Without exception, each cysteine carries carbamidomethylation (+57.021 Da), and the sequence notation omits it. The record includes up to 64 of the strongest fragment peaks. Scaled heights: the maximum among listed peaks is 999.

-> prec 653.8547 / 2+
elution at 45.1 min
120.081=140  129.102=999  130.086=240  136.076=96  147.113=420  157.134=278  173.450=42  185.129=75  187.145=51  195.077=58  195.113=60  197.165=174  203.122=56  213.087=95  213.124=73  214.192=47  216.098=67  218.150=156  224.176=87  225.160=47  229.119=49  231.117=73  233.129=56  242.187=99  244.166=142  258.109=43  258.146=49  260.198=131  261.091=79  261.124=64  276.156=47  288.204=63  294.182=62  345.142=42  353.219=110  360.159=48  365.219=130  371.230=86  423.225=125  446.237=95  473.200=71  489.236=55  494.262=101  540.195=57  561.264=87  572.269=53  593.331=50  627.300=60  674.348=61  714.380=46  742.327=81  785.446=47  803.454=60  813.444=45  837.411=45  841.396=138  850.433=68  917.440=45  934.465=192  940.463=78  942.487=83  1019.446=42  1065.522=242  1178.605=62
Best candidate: KISQEQVEFAK
How sure: firm
Precursor error: +1.5 ppm
Explained intensity: 47%
Bonds covered: 8 of 10
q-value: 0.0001
Protein: N-acetylneuraminate lyase (nanA, D5RBC9)
Measured neutral mass: 1305.695 Da
Peaks accounted for: 147.113 is y1 | 218.150 is y2 | 365.219 is y3 | 494.262 is y4 | 593.331 is y5 | 850.433 is y7 | 1065.522 is y9 | 1178.605 is y10 | 242.187 is b2 | 714.380 is b6 | 813.444 is b7 | 942.487 is b8 | 129.102 is y1-H2O | 130.086 is y1-NH3 | 224.176 is b2-H2O | 225.160 is b2-NH3 | 214.192 is a2 | 345.142 is internal SQE | 473.200 is internal SQEQ | 120.081 is imm. F
Further peaks fit a co-eluting peptide: KLEPYLDNNAK/2 at m/z 652.85, with 371.230 is b3 | 446.237 is y4 | 561.264 is y5 | 674.348 is y6 | 837.411 is y7 | 934.465 is y8

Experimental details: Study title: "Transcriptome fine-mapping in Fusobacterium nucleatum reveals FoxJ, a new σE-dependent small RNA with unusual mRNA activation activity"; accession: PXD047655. Organism: Fusobacterium nucleatum subsp. nucleatum ATCC 23726. Protein cleavage by trypsin. Note that the data were acquired on Orbitrap Fusion with HCD fragmentation.